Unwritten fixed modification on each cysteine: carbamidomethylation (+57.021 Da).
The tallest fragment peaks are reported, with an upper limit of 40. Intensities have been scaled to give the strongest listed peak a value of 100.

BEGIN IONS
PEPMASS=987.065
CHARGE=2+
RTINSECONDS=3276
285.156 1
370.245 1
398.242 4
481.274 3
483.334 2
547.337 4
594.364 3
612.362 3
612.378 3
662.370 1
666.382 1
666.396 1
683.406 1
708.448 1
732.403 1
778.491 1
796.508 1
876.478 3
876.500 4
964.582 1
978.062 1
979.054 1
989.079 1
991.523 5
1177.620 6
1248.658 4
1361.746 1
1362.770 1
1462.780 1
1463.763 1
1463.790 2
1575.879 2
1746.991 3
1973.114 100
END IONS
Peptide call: INGLITLASVDTLDRFPK
Estimated confidence: almost certain, 99%
Mods: none | Calculated mass: 1972.0993 Da | Explained intensity: 85% | Bond coverage: 10 of 17 | Neutral mass: 1972.115 Da | Order not shown by the fragments: I1-G3, S9-V10, T12-L13, R15-K18
What each peak is:
547.337: y4
662.370: y5
876.500: y7
991.523: y8
1177.620: y10
1248.658: y11
1361.746: y12
1462.780: y13
1575.879: y14
285.156: b3
398.242: b4
612.378: b6
796.508: b8
594.364: b6-H2O
778.491: b8-H2O
964.582: b10-H2O
370.245: a4
978.062: prec-H2O(2+)
1973.114: prec
1463.790: y13 M+1

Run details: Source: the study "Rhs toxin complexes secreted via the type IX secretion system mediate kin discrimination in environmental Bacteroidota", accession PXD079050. This one is from Chryseobacterium nematophagum. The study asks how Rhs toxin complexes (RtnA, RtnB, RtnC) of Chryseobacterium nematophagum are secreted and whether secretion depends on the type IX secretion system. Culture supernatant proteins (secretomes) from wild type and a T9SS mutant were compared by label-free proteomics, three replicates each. Experimental condition: material: culture supernatant (secreted proteins); time: overnight culture; extract: TCA precipitation. Digest: trypsin. Recorded on timsTOF HT.